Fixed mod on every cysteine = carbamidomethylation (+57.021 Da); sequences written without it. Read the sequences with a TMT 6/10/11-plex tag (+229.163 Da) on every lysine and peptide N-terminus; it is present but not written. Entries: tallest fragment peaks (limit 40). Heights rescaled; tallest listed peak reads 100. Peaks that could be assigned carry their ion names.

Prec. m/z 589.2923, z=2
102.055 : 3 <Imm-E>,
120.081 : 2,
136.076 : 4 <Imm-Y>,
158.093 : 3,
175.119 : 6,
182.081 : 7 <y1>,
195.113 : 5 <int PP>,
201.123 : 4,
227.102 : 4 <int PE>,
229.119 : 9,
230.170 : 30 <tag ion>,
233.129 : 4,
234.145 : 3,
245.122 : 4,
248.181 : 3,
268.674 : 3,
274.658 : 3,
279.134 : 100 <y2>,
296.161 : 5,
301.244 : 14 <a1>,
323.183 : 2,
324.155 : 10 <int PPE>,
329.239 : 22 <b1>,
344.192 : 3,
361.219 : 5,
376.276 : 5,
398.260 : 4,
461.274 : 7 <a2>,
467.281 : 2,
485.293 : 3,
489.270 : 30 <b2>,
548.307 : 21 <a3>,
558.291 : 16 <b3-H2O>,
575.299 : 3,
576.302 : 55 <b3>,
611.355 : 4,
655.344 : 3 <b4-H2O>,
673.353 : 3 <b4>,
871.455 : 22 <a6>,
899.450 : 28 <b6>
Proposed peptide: VCSPPEPY, secure, 99%
Modified residues: only the fixed ones | Elemental formula: C50[13C]4H81N10[15N]O16S | Matched intensity: 83% | Source protein: Alpha-2-macroglobulin (A2M, A0ABI7YCN6) | Residues: 679-686 | Observed mass: 1176.570 Da | Cleavage: one end was not made by the enzyme | Order not fixed by the main ion series: P5-E6

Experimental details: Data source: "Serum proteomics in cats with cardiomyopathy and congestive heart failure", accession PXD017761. The sample material stems from Felis catus. Sample conditions: material: serum. The digest was prepared with trypsin. The data come from Q Exactive.